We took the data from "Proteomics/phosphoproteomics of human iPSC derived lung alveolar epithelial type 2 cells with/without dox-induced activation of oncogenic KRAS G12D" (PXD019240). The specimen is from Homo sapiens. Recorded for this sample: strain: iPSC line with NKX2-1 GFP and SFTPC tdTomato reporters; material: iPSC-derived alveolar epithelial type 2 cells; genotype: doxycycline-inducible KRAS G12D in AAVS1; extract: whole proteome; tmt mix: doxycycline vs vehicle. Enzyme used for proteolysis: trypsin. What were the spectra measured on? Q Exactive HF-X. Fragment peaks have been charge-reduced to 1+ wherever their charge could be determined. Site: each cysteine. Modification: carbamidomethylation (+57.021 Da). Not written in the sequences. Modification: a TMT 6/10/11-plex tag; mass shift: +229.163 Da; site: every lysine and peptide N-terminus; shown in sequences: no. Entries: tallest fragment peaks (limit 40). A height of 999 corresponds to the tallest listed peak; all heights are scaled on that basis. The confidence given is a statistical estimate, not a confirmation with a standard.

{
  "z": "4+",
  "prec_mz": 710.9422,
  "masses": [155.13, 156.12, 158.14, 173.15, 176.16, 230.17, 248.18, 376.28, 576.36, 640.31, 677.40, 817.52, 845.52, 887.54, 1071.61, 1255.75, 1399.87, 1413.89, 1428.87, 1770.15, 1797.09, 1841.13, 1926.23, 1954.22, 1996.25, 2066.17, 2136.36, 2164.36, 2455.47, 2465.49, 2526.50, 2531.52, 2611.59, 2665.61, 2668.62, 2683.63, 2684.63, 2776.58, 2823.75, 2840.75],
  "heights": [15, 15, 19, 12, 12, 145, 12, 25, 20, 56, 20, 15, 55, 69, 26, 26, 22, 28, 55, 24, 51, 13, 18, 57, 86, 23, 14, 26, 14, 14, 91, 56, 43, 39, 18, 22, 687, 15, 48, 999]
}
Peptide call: EKEPEKPAKPLTAEK, probability 0.99
PTMs: only the fixed ones | Molecular formula: C115[13C]20H227N24[15N]5O35 | Calculated monoisotopic mass: 2839.7397 Da | Backbone bonds with an ion: 7 of 14 | Source protein: Stromal membrane-associated protein 1 (SMAP1, Q8IYB5) | Taxon: Homo sapiens | Order not shown by the fragments: E1-E3, P4-E5, P7-K9, P10-L11, A13-E14
Interpreted peaks: 230.17 is whole tag | 376.28 is y1 | 576.36 is y3 | 677.40 is y4 | 817.52 is a3 | 845.52 is b3 | 887.54 is y6 | 1071.61 is b5 | 1428.87 is b6 | 1770.15 is y10 | 1926.23 is a9 | 1954.22 is b9 | 1996.25 is y12 | 2136.36 is a11 | 2164.36 is b11 | 2465.49 is b14 | 2840.75 is parent